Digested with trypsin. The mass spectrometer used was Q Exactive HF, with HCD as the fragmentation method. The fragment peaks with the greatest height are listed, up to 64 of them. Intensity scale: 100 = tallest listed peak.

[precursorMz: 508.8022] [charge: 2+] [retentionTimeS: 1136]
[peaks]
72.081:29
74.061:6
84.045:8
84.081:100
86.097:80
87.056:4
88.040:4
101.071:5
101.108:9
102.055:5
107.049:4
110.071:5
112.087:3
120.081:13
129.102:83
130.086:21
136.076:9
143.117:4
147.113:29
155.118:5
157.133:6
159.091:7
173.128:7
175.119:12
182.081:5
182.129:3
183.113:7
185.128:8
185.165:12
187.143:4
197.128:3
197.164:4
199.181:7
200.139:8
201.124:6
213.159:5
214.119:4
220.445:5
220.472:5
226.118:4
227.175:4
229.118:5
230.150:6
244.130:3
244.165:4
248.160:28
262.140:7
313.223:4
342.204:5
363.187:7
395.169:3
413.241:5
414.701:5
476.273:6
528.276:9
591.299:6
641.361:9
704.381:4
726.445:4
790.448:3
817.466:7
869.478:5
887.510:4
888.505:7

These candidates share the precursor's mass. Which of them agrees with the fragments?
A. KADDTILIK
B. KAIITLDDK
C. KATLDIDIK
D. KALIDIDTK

Candidate D, KALIDIDTK.

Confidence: firm, 99%
Fragment matches: 147.113 [y1] | 248.160 [y2] | 363.187 [y3] | 476.273 [y4] | 591.299 [y5] | 704.381 [y6] | 817.466 [y7] | 888.505 [y8] | 200.139 [b2] | 313.223 [b3] | 129.102 [y1-H2O] | 130.086 [y1-NH3] | 230.150 [y2-H2O] | 182.129 [b2-H2O] | 183.113 [b2-NH3] | 101.108 [a1] | 342.204 [int. LID] | 413.241 [int. ALID] | 74.061 [immonium T] | 84.081 [immonium K-NH3] | 86.097 [immonium L/I] | 88.040 [immonium D]